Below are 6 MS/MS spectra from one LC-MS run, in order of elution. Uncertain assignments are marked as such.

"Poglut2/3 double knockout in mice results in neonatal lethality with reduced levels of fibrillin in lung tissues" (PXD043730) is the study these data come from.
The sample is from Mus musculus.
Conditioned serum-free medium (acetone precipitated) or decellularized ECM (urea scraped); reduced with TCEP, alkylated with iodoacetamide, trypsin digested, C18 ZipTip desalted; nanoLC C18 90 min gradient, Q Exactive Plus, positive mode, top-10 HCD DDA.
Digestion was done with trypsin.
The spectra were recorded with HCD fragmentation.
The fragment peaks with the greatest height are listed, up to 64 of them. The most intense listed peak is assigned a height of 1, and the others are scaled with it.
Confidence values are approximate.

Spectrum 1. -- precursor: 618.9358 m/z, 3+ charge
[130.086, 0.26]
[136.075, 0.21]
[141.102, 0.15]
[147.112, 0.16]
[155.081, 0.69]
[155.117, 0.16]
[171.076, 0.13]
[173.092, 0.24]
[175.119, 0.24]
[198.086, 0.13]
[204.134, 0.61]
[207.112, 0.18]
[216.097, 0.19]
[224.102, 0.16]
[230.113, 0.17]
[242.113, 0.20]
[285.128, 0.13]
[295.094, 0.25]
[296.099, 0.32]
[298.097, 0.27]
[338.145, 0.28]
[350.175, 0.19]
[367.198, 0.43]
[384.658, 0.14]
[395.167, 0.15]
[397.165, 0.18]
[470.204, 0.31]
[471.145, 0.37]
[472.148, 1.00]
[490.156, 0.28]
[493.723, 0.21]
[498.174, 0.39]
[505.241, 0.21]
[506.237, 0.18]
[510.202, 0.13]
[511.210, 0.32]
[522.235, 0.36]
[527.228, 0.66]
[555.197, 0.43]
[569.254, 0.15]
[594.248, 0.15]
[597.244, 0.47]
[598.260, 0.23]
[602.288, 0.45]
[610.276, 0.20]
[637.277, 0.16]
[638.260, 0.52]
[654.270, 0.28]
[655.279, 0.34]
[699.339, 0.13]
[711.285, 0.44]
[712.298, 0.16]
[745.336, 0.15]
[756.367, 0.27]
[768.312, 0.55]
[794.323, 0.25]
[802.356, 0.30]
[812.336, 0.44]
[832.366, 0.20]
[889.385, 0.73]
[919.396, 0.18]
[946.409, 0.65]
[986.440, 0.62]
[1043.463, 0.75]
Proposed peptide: AEHC(+57.02)VNTPGSFQC(+57.02)YK(+57.02)
Chance of being right: 0.45
Peak identities:
[130.086, 0.26] <unknown>
[136.075, 0.21] <imm(Y)>
[141.102, 0.15] <unknown>
[147.112, 0.16] <unknown>
[155.081, 0.69] <int. PG>
[155.117, 0.16] <unknown>
[171.076, 0.13] <unknown>
[173.092, 0.24] <a2>
[175.119, 0.24] <unknown>
[198.086, 0.13] <int. NT-H2O>
[204.134, 0.61] <y1>
[207.112, 0.18] <unknown>
[216.097, 0.19] <int. NT>
[224.102, 0.16] <int. PGS-H2O>
[230.113, 0.17] <unknown>
[242.113, 0.20] <int. PGS>
[285.128, 0.13] <unknown>
[295.094, 0.25] <unknown>
[296.099, 0.32] <unknown>
[298.097, 0.27] <int. HC(+57.02)>
[338.145, 0.28] <b3>
[350.175, 0.19] <y2-NH3>
[367.198, 0.43] <y2>
[384.658, 0.14] <unknown>
[395.167, 0.15] <unknown>
[397.165, 0.18] <int. HC(+57.02)V>
[470.204, 0.31] <unknown>
[471.145, 0.37] <unknown>
[472.148, 1.00] <unknown>
[490.156, 0.28] <unknown>
[493.723, 0.21] <unknown>
[498.174, 0.39] <b4>
[505.241, 0.21] <unknown>
[506.237, 0.18] <unknown>
[510.202, 0.13] <y3-NH3>
[511.210, 0.32] <int. HC(+57.02)VN>
[522.235, 0.36] <y8 2+>
[527.228, 0.66] <y3>
[555.197, 0.43] <unknown>
[569.254, 0.15] <a5>
[594.248, 0.15] <unknown>
[597.244, 0.47] <b5>
[598.260, 0.23] <unknown>
[602.288, 0.45] <unknown>
[610.276, 0.20] <unknown>
[637.277, 0.16] <y4-H2O>
[638.260, 0.52] <y4-NH3>
[654.270, 0.28] <unknown>
[655.279, 0.34] <y4>
[699.339, 0.13] <unknown>
[711.285, 0.44] <b6>
[712.298, 0.16] <unknown>
[745.336, 0.15] <unknown>
[756.367, 0.27] <unknown>
[768.312, 0.55] <unknown>
[794.323, 0.25] <b7-H2O>
[802.356, 0.30] <y5>
[812.336, 0.44] <b7>
[832.366, 0.20] <unknown>
[889.385, 0.73] <y6>
[919.396, 0.18] <unknown>
[946.409, 0.65] <y7>
[986.440, 0.62] <unknown>
[1043.463, 0.75] <y8>

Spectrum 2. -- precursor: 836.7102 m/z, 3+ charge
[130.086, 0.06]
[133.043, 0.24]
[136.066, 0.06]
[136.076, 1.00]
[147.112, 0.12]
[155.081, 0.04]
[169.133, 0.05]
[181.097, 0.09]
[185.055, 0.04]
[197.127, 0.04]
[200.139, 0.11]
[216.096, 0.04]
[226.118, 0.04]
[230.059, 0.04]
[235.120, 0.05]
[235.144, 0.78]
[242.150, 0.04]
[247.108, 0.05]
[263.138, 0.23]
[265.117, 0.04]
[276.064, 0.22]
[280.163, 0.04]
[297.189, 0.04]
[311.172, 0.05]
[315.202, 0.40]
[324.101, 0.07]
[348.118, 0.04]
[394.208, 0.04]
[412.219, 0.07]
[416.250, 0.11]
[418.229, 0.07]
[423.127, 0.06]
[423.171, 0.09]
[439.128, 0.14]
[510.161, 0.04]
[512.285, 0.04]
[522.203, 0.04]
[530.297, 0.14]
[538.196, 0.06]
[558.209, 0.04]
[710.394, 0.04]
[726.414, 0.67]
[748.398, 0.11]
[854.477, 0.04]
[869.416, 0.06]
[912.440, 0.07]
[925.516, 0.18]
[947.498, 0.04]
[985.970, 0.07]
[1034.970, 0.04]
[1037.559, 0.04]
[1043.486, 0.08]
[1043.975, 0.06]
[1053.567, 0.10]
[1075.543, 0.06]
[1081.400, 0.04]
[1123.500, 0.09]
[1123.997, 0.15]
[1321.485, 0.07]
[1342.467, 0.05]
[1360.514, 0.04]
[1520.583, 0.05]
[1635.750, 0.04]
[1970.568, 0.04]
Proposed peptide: VYC(+57.02)DFSTGETC(+57.02)IQAQPVNTPAK with a sodium ion in place of a proton (+21.982 Da); the site is not settled
Chance of being right: 0.90
Peak identities:
[130.086, 0.06] <y1-NH3>
[133.043, 0.24] <imm(C(cam))>
[136.066, 0.06] <unknown>
[136.076, 1.00] <imm(Y)>
[147.112, 0.12] <y1>
[155.081, 0.04] <unknown>
[169.133, 0.05] <int. PV-CO>
[181.097, 0.09] <unknown>
[185.055, 0.04] <unknown>
[197.127, 0.04] <int. PV>
[200.139, 0.11] <y2-H2O>
[216.096, 0.04] <int. NT>
[226.118, 0.04] <int. QP>
[230.059, 0.04] <unknown>
[235.120, 0.05] <unknown>
[235.144, 0.78] <a2>
[242.150, 0.04] <int. IQ>
[247.108, 0.05] <unknown>
[263.138, 0.23] <b2>
[265.117, 0.04] <unknown>
[276.064, 0.22] <int. C(+57.02)D>
[280.163, 0.04] <unknown>
[297.189, 0.04] <unknown>
[311.172, 0.05] <int. PVN>
[315.202, 0.40] <y3>
[324.101, 0.07] <int. YC(+57.02)>
[348.118, 0.04] <unknown>
[394.208, 0.04] <unknown>
[412.219, 0.07] <int. PVNT>
[416.250, 0.11] <y4>
[418.229, 0.07] <unknown>
[423.127, 0.06] <unknown>
[423.171, 0.09] <b3>
[439.128, 0.14] <int. YC(+57.02)D>
[510.161, 0.04] <unknown>
[512.285, 0.04] <y5-H2O>
[522.203, 0.04] <unknown>
[530.297, 0.14] <y5>
[538.196, 0.06] <b4>
[558.209, 0.04] <unknown>
[710.394, 0.04] <unknown>
[726.414, 0.67] <y7>
[748.398, 0.11] <unknown>
[854.477, 0.04] <y8>
[869.416, 0.06] <unknown>
[912.440, 0.07] <y17 2+>
[925.516, 0.18] <y9>
[947.498, 0.04] <unknown>
[985.970, 0.07] <y18 2+>
[1034.970, 0.04] <y19-NH3 2+>
[1037.559, 0.04] <unknown>
[1043.486, 0.08] <y19 2+>
[1043.975, 0.06] <unknown>
[1053.567, 0.10] <y10>
[1075.543, 0.06] <unknown>
[1081.400, 0.04] <b9>
[1123.500, 0.09] <y20 2+>
[1123.997, 0.15] <y20 2+ 13C>
[1321.485, 0.07] <unknown>
[1342.467, 0.05] <b11>
[1360.514, 0.04] <unknown>
[1520.583, 0.05] <unknown>
[1635.750, 0.04] <y15>
[1970.568, 0.04] <unknown>

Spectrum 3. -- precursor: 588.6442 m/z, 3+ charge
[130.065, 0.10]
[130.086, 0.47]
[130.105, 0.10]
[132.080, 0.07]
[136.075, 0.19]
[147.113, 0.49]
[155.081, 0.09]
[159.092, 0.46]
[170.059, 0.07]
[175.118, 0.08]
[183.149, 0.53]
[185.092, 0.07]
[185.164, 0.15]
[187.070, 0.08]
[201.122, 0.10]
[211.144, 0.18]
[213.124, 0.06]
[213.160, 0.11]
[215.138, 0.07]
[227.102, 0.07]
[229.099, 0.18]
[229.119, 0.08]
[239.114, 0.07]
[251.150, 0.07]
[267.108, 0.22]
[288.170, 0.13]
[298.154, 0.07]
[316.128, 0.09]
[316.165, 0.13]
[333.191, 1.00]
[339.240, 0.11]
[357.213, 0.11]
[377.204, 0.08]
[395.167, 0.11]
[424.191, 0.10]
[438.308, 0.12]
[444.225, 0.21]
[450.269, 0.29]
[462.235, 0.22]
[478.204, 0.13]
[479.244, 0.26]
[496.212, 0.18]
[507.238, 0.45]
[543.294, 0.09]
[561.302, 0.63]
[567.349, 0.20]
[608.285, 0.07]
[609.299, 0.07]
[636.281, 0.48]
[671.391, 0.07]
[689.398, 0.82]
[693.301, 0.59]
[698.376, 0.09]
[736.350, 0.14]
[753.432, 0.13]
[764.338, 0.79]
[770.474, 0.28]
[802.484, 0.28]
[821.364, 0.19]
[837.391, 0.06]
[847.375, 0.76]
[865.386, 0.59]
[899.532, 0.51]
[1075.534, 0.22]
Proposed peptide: C(+39.99)LIHEGATPIKVEWK
Chance of being right: 0.70
Peak identities:
[130.065, 0.10] <unknown>
[130.086, 0.47] <y1-NH3>
[130.105, 0.10] <unknown>
[132.080, 0.07] <unknown>
[136.075, 0.19] <unknown>
[147.113, 0.49] <y1>
[155.081, 0.09] <unknown>
[159.092, 0.46] <imm(W)>
[170.059, 0.07] <unknown>
[175.118, 0.08] <unknown>
[183.149, 0.53] <int. PI-CO>
[185.092, 0.07] <unknown>
[185.164, 0.15] <unknown>
[187.070, 0.08] <int. EG>
[201.122, 0.10] <int. VE-CO>
[211.144, 0.18] <int. PI>
[213.124, 0.06] <unknown>
[213.160, 0.11] <unknown>
[215.138, 0.07] <unknown>
[227.102, 0.07] <unknown>
[229.099, 0.18] <a2>
[229.119, 0.08] <int. VE>
[239.114, 0.07] <int. HE-CO>
[251.150, 0.07] <int. IH>
[267.108, 0.22] <int. HE>
[288.170, 0.13] <unknown>
[298.154, 0.07] <unknown>
[316.128, 0.09] <int. EW>
[316.165, 0.13] <y2-NH3>
[333.191, 1.00] <y2>
[339.240, 0.11] <int. PIK>
[357.213, 0.11] <int. KVE>
[377.204, 0.08] <unknown>
[395.167, 0.11] <int. HEGA>
[424.191, 0.10] <b8-H2O 2+>
[438.308, 0.12] <int. PIKV>
[444.225, 0.21] <y3-H2O>
[450.269, 0.29] <y7 2+>
[462.235, 0.22] <y3>
[478.204, 0.13] <unknown>
[479.244, 0.26] <a4>
[496.212, 0.18] <unknown>
[507.238, 0.45] <b4>
[543.294, 0.09] <y4-H2O>
[561.302, 0.63] <y4>
[567.349, 0.20] <int. PIKVE>
[608.285, 0.07] <a5>
[609.299, 0.07] <unknown>
[636.281, 0.48] <b5>
[671.391, 0.07] <y5-H2O>
[689.398, 0.82] <y5>
[693.301, 0.59] <b6>
[698.376, 0.09] <unknown>
[736.350, 0.14] <unknown>
[753.432, 0.13] <int. PIKVEW>
[764.338, 0.79] <b7>
[770.474, 0.28] <unknown>
[802.484, 0.28] <y6>
[821.364, 0.19] <unknown>
[837.391, 0.06] <a8>
[847.375, 0.76] <b8-H2O>
[865.386, 0.59] <b8>
[899.532, 0.51] <y7>
[1075.534, 0.22] <unknown>

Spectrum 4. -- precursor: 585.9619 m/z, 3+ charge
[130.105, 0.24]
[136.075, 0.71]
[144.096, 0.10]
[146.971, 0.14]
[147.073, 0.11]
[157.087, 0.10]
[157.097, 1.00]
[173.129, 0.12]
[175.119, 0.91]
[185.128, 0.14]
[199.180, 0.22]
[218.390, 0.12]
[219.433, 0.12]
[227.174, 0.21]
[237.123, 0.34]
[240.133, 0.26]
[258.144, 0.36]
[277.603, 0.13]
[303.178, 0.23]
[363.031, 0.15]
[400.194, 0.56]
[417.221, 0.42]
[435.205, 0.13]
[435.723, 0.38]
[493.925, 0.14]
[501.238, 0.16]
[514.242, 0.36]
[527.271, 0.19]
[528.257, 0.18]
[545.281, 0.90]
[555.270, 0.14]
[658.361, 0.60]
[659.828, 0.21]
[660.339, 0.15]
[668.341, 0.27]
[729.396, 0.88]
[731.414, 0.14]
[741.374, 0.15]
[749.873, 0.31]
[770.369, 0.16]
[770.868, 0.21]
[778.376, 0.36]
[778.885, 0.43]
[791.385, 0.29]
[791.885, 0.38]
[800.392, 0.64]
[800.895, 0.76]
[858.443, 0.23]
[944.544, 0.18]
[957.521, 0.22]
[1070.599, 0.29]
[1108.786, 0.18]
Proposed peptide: none found

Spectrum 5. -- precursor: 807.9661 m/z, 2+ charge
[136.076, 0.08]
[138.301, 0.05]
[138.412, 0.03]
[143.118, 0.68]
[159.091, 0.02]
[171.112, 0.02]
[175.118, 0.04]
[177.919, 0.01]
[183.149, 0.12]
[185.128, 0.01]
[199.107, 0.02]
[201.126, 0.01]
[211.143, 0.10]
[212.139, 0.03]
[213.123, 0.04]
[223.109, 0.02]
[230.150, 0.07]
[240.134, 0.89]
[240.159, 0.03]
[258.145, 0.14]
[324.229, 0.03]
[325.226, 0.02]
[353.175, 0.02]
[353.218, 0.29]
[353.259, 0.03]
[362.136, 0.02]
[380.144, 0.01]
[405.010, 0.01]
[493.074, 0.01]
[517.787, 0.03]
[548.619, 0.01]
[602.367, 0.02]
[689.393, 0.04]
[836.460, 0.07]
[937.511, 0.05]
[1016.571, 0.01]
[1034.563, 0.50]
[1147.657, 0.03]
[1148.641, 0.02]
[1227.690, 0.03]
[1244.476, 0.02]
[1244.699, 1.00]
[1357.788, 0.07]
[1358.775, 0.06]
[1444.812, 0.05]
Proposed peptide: no reliable match

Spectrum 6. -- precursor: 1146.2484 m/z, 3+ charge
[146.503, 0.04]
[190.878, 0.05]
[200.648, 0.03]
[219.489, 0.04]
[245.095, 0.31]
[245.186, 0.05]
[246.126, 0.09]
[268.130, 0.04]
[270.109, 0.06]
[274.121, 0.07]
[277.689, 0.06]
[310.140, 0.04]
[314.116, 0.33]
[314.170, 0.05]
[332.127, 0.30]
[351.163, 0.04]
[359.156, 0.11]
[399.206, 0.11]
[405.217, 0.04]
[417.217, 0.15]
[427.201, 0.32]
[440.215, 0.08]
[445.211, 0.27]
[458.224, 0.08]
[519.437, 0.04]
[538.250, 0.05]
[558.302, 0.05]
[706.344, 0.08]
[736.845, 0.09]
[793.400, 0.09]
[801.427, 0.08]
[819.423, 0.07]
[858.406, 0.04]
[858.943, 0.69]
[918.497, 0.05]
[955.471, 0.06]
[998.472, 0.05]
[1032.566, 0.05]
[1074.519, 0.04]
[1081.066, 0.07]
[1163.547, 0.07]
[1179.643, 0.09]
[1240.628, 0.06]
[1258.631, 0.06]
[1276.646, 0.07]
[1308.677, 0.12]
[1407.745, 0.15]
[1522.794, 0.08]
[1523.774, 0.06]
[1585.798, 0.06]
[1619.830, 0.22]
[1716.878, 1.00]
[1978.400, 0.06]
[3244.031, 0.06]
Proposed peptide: GTEAVGSTFLEAIPM(+15.99)SLPPDVEFNRPFLC(+57.02)IL
Chance of being right: 0.70
Next best: GTEAVGSTFLEAIP(+15.99)MSLPPDVEFNRPFLC(+57.02)IL - 0.15
The doubt is over which residue is modified.
Peak identities, taking the likeliest candidate:
[146.503, 0.04] <unknown>
[190.878, 0.05] <unknown>
[200.648, 0.03] <unknown>
[219.489, 0.04] <unknown>
[245.095, 0.31] <int. PM(+15.99)>
[245.186, 0.05] <y2>
[246.126, 0.09] <int. LC(+57.02)-CO>
[268.130, 0.04] <unknown>
[270.109, 0.06] <b3-H2O>
[274.121, 0.07] <int. LC(+57.02)>
[277.689, 0.06] <unknown>
[310.140, 0.04] <int. PPD>
[314.116, 0.33] <int. PM(+15.99)S-H2O>
[314.170, 0.05] <int. LEA>
[332.127, 0.30] <int. PM(+15.99)S>
[351.163, 0.04] <unknown>
[359.156, 0.11] <b4>
[399.206, 0.11] <unknown>
[405.217, 0.04] <y3>
[417.217, 0.15] <unknown>
[427.201, 0.32] <unknown>
[440.215, 0.08] <b5-H2O>
[445.211, 0.27] <int. IPM(+15.99)S>
[458.224, 0.08] <b5>
[519.437, 0.04] <unknown>
[538.250, 0.05] <int. PPDVE>
[558.302, 0.05] <unknown>
[706.344, 0.08] <unknown>
[736.845, 0.09] <unknown>
[793.400, 0.09] <unknown>
[801.427, 0.08] <unknown>
[819.423, 0.07] <unknown>
[858.406, 0.04] <unknown>
[858.943, 0.69] <y14 2+>
[918.497, 0.05] <unknown>
[955.471, 0.06] <unknown>
[998.472, 0.05] <unknown>
[1032.566, 0.05] <y8>
[1074.519, 0.04] <b11-H2O>
[1081.066, 0.07] <unknown>
[1163.547, 0.07] <unknown>
[1179.643, 0.09] <y9>
[1240.628, 0.06] <unknown>
[1258.631, 0.06] <b13-H2O>
[1276.646, 0.07] <b13>
[1308.677, 0.12] <y10>
[1407.745, 0.15] <y11>
[1522.794, 0.08] <unknown>
[1523.774, 0.06] <unknown>
[1585.798, 0.06] <unknown>
[1619.830, 0.22] <y13>
[1716.878, 1.00] <y14>
[1978.400, 0.06] <unknown>
[3244.031, 0.06] <unknown>